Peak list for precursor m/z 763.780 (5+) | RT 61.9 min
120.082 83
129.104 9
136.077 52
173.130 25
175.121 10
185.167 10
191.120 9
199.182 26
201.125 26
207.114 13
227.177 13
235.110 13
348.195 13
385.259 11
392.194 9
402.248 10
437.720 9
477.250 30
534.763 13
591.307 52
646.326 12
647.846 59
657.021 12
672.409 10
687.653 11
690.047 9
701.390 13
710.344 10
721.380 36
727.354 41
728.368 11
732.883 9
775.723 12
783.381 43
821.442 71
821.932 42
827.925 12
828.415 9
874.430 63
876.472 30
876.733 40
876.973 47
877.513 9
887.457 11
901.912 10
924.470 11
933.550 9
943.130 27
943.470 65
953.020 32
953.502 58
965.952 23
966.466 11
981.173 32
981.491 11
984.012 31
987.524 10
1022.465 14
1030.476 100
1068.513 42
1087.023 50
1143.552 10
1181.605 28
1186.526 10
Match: VGHFASQFLGYQQHDSQELLSFLLDGLHEDLNR picked at isotope +1
Estimated confidence: good
Modified residues: none | Molecular formula: C171H253N47O53 | Matched intensity: 71% | Backbone bonds with an ion: 17 of 32 | Protein's organism: Homo sapiens | Stretches of unproven order: V1-Q7, G10-S16, G26-L27, E29-D30, L31-N32
Peak annotations:
- immonium F, 120.082
- a2, 129.104
- immonium Y, 136.077
- internal LS-CO, 173.130
- y1, 175.121
- internal LL-CO, 199.182
- internal LS, 201.125
- internal SF-CO, 207.114
- internal LL, 227.177
- internal SF, 235.110
- internal LSF, 348.195
- y6++, 392.194
- y3, 402.248
- b8++, 437.720
- y8++, 477.250
- y9++, 534.763
- y10++, 591.307
- y5, 646.326
- y11++, 647.846
- b7-NH3, 710.344
- y12++, 721.380
- b7, 727.354
- y6, 783.381
- y14++, 821.442
- b8, 874.430
- b16++, 901.912
- y24+++, 943.130
- y24+++ 13C, 943.470
- y8, 953.502
- b17++, 965.952
- b9, 987.524
- b18++, 1030.476
- y9, 1068.513
- b19++, 1087.023
- b20++, 1143.552
- y10, 1181.605

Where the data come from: Organism(s): Homo sapiens. The digesting enzyme was trypsin. MS/MS fragmentation: HCD.